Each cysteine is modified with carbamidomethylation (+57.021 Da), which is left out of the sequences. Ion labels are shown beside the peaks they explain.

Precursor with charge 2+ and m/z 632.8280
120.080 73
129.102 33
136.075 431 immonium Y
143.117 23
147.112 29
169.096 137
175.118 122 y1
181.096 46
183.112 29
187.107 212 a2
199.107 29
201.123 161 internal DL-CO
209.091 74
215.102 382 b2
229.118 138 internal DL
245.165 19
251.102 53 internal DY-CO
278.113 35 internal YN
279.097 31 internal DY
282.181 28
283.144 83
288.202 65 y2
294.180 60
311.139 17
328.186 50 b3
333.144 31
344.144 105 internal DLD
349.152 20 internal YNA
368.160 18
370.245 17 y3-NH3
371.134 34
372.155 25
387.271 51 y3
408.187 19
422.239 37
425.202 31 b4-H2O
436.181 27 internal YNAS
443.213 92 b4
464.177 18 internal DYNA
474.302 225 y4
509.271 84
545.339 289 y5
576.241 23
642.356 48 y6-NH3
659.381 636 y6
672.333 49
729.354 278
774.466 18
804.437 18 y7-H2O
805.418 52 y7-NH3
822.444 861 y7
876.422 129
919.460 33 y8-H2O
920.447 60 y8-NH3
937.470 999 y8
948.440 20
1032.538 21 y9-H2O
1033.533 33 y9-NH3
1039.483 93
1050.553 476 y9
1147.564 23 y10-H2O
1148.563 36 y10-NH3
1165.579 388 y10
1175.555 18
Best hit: VDLDYNASVLR (almost certain, 99%)
Mass error: -3.5 ppm; Cleavages seen: 10 of 10; Source protein: Surface antigen (D15) (Fjoh_1900, A5FIP1); Residues: 116-126; Measured neutral mass: 1263.641 Da

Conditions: Sample origin: Flavobacterium johnsoniae UW101. Experimental condition: strain: UW101; extract: SDS-PAGE gel bands, trypsin digest. Proteolysis was carried out with trypsin. Instrument: Orbitrap Fusion Lumos.